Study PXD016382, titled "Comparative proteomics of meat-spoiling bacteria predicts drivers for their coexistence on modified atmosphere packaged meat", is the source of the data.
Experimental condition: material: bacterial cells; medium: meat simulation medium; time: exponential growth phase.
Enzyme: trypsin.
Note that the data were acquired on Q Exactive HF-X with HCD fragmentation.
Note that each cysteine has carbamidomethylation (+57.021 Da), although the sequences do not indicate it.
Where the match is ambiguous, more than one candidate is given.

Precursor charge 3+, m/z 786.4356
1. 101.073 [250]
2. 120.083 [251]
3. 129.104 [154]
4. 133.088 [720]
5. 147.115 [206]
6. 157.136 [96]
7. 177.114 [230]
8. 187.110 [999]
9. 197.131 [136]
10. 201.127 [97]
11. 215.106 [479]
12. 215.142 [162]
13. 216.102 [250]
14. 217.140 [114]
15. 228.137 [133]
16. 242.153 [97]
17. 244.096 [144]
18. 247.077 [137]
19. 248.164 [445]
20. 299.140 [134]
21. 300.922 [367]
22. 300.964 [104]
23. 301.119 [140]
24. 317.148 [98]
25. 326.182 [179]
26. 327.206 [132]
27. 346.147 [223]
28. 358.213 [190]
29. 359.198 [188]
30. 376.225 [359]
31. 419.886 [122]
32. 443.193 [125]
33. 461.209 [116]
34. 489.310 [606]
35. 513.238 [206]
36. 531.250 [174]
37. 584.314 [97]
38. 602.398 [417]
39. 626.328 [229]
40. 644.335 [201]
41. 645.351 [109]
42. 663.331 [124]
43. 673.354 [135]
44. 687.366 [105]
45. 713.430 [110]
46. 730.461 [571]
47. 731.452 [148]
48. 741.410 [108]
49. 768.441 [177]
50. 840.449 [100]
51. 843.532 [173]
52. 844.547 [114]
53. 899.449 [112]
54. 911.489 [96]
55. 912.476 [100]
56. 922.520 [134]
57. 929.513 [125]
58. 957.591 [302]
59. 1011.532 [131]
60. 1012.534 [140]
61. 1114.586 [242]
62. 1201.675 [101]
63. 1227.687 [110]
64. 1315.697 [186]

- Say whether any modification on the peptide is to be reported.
  None to report.

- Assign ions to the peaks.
  y1 +K	147.12
y2 +T	248.16
y3 +Q	376.23
y4 +L	489.31
y5 +I	602.40
y6 +Q	730.46
y8 +NI	957.59
y11 +DNE	1315.70
b2 +DV	215.11
b5 +SQT	531.25
b6 +I	644.34
b9 +LTA	929.51
y1-H2O	129.10
y3-H2O	358.21
y3-NH3	359.20
y6-NH3	713.43
y13-H2O^2+	741.41
b5-H2O	513.24
b6-H2O	626.33
b9-H2O	911.49
b9-NH3	912.48
a2	187.11
internal TI-H2O	197.13
internal TI	215.14
internal SQ	216.10
internal NI	228.14
internal IQ	242.15
internal NE	244.10
internal SQT-H2O	299.14
internal SQT	317.15
imm. Q	101.07

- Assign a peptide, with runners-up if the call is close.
  * DVSQTILTALDNENIQILQTK, probability 99%

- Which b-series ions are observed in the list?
  b2, b5, b6 and b9.

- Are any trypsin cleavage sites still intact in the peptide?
  No, none.

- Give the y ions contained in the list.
  y1, y2, y3, y4, y5, y6, y8 and y11.

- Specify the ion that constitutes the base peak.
  The ion at m/z 187.110 is a2, corresponding to the first 2 residues (DV), charge 1+, minus CO.